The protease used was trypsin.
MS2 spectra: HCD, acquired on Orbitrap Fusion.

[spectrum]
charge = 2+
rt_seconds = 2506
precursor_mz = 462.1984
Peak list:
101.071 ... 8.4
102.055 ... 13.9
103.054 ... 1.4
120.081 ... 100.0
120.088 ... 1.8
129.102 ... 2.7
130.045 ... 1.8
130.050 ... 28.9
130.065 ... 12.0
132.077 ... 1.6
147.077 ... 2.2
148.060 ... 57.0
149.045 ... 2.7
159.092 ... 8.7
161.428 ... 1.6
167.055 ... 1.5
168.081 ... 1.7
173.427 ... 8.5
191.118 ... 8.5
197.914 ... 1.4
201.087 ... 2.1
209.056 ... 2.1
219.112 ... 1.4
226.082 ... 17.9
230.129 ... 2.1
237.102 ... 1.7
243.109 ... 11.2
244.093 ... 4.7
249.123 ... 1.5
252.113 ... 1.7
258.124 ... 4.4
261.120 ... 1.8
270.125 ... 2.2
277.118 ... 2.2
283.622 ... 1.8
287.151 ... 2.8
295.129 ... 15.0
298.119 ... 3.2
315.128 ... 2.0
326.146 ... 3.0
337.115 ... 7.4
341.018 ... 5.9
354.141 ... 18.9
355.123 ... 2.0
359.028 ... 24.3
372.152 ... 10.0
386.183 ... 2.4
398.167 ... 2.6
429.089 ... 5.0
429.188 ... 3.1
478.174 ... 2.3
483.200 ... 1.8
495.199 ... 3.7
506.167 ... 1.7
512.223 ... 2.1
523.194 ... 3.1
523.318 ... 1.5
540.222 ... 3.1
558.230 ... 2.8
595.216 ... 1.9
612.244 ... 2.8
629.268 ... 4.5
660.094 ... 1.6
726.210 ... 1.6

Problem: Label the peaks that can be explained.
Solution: imm(Q) (101.071), a1 (102.055), imm(F) (120.081), y1-H2O (130.050), y1 (148.060), imm(W) (159.092), internal-AF-CO (191.118), internal-AF (219.112), b2-H2O (226.082), internal-WA-CO (230.129), internal-NQ (243.109), b2 (244.093), internal-WA (258.124), y2-H2O (277.118), y2 (295.129), b3-H2O (354.141), b3-NH3 (355.123), b3 (372.152), internal-QWA (386.183), internal-NQW (429.188), b4-H2O (540.222), b4 (558.230), b5-NH3 (612.244), b5 (629.268)

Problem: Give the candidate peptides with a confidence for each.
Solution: ENQWAFE, near certain, 98%

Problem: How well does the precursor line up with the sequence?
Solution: By calculation the m/z is 462.1983, which means an error of +0.2 ppm.